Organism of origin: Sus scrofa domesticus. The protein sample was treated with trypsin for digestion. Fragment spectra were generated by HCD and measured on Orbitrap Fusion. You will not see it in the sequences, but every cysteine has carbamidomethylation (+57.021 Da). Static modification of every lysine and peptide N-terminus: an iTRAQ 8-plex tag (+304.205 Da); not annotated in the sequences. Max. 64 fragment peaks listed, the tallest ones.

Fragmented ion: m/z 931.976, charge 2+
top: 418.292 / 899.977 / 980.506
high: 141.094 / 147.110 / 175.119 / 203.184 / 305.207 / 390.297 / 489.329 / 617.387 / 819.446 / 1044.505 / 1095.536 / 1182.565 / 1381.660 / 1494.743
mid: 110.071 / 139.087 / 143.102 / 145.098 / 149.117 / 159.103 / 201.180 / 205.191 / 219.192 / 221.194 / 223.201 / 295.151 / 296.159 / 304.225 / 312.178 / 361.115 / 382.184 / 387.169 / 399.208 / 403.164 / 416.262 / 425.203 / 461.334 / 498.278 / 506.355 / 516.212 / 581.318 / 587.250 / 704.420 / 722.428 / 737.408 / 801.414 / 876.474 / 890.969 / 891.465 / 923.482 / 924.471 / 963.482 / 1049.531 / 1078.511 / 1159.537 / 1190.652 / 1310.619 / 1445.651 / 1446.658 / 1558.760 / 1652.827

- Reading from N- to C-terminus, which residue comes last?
  Arginine (R)

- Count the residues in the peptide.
  Peptide length = 14 residues.

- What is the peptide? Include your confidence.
  LAQSN[+0.9840]GWGVM[+15.9949]VSHR (90%) or LAQSN[+0.9840]GW[+15.9949]GVMVSHR (10%)

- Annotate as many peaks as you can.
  [(175.119, "y1"), (312.178, "y2"), (399.208, "y3"), (498.278, "y4"), (801.414, "y7"), (1044.505, "y9"), (1159.537, "y10"), (1445.651, "y13"), (418.292, "b1"), (489.329, "b2"), (617.387, "b3"), (704.420, "b4"), (819.446, "b5"), (876.474, "b6"), (295.151, "y2-NH3"), (382.184, "y3-NH3"), (581.318, "y5-CH4SO"), (737.408, "y7-CH4SO"), (980.506, "y9-CH4SO"), (1095.536, "y10-CH4SO"), (1182.565, "y11-CH4SO"), (1310.619, "y12-CH4SO"), (1381.660, "y13-CH4SO"), (390.297, "a1"), (461.334, "a2"), (899.977, "precursor-CH4SO++"), (923.482, "precursor-NH3++"), (110.071, "H immonium"), (1446.658, "y13 iso1")]

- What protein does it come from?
  Beta-enolase (ENO3, Q1KYT0), residues 359 to 372; the same sequence is also encoded elsewhere (other genes: 9).

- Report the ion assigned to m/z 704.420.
  m/z 704.420 is labelled b4, which refers to the first 4 residues (LAQS), charge 1+.